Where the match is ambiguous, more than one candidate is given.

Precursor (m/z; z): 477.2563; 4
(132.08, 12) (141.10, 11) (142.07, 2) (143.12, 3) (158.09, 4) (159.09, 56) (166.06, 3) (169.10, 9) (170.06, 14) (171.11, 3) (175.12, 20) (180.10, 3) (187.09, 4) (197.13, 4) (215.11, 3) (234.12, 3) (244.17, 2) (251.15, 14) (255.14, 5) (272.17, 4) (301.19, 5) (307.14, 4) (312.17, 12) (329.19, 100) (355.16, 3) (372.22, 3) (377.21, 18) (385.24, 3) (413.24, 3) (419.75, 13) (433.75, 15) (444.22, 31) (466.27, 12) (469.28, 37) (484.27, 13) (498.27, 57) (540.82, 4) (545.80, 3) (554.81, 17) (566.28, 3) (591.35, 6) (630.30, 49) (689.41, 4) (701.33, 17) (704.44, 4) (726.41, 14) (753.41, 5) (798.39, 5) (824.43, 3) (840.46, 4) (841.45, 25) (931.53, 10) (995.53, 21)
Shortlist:
- (+57.02)-LM(+15.99)KHLGLEIPAWDGPR (prob. 55%)
- LM(+15.99)KH(+57.02)LGLEIPAWDGPR (prob. 15%)
- LM(+15.99)K(+57.02)HLGLEIPAWDGPR (prob. 10%)
- (+57.02)-LMKH(+15.99)LGLEIPAWDGPR (prob. 5%)
- none of these (prob. 15%)
The site of the modification is ambiguous.
What each peak is, taking the likeliest candidate: y1 175.12; y2 272.17; y3 329.19; y4 444.22; y5 630.30; y6 701.33; y7 798.39; b1 171.11; b6 753.41; b6 2+ 377.21; b7 2+ 433.75; b8 995.53; b8 2+ 498.27; b9 2+ 554.81; y1-NH3 158.09; y2-NH3 255.14; y3-NH3 312.17; y5-NH3 2+ 307.14; b3-NH3 2+ 215.11; b4-NH3 566.28; b6-CH4SO 689.41; b8-CH4SO 931.53; b9-H2O 2+ 545.80; a1 143.12; int. PA-CO 141.10; int. PA 169.10; int. HL 251.15; int. LGLE 413.24; imm W 159.09

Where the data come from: The sample material stems from Homo sapiens. Recorded for this sample: strain: HEK293T; material: cells; treatment: paclitaxel (mitotic arrest); time: mitosis; medium: DMEM with 10% fetal bovine serum; extract: anti-FLAG immunoprecipitation, in-gel digest. Protein digestion was performed with trypsin. Peptides were fragmented with HCD and the spectra were recorded on Q Exactive HF.